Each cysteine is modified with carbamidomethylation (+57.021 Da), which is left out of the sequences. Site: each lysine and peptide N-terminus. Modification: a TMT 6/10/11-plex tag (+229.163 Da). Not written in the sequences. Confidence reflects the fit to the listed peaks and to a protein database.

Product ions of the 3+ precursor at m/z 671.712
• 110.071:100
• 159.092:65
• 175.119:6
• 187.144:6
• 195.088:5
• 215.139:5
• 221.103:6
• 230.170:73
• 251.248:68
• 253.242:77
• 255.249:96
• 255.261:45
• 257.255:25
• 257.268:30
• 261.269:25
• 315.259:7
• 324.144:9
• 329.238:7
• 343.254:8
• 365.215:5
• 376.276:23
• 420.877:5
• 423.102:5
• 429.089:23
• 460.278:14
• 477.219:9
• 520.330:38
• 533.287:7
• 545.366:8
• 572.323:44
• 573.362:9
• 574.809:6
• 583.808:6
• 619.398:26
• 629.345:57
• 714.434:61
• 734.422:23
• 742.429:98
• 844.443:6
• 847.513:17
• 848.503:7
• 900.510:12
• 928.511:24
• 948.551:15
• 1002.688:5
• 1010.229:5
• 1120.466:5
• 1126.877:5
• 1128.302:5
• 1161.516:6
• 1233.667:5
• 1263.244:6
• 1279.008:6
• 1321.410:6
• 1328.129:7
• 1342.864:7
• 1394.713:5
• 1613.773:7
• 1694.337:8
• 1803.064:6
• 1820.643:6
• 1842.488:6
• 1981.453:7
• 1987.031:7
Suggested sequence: LNDGIWHTLDVGSK - 99%
PTMs: only the fixed ones; Elemental formula: C85[13C]8H147N21[15N]2O26; Cleavages seen: 11 of 13; Order not shown by the fragments: N2-D3, G12-S13
What each peak is: {"imm H": 110.07, "imm W": 159.09, "internal TL-CO": 187.14, "internal TL": 215.14, "cleaved tag": 230.17, "a1": 315.26, "internal WH": 324.14, "b1": 343.25, "y1": 376.28, "y3": 520.33, "b7 2+": 533.29, "b3": 572.32, "b8-H2O 2+": 574.81, "b8 2+": 583.81, "y4": 619.40, "b4": 629.35, "a5": 714.43, "y5": 734.42, "b5": 742.43, "y6": 847.51, "a6": 900.51, "b6": 928.51, "y7": 948.55, "b10": 1394.71}

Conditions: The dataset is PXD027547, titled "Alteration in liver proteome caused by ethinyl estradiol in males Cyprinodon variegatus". Biological source: Cyprinodon variegatus. Sample conditions: run type: fraction series; material: liver; sex: male; TMT mix: 5 ethinyl estradiol 100 ng/L pools and 5 solvent control (DMSO) pools; time: 7 days exposure. Proteolysis was carried out with trypsin. Spectra from LTQ Orbitrap Elite.